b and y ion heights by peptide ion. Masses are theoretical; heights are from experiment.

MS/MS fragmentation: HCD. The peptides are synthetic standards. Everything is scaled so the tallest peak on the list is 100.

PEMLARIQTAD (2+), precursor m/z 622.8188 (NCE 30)
134.045 6 y1
205.082 7 y2
227.103 100 b2
306.130 10 y3
358.143 37 b3
434.188 6 y4
470.258 27 b8 2+
471.227 9 b4
520.781 33 b9 2+
556.300 12 b10 2+
698.365 10 b6
703.373 15 y6
774.410 51 y7
811.449 14 b7
887.495 36 y8
939.508 26 b8
1018.535 86 y9
1147.578 41 y10

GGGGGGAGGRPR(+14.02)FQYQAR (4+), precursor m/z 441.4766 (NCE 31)
115.050 21 b2
172.072 5 b3
175.119 4 y1
229.093 2 b4
450.578 9 y11 3+
474.257 9 y12 3+
493.264 30 y13 3+
512.271 62 y14 3+
531.278 80 y15 3+
537.278 2 y4
540.291 7 y8 2+
550.285 100 y16 3+
569.292 6 y17 3+
665.337 1 y5
675.363 1 y11 2+
812.405 1 y6

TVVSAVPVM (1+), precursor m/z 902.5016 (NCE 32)
201.123 60 b2
249.127 16 y2
300.192 42 b3
346.180 100 y3
387.224 14 b4
445.248 19 y4
458.261 84 b5
557.329 19 b6
654.382 5 b7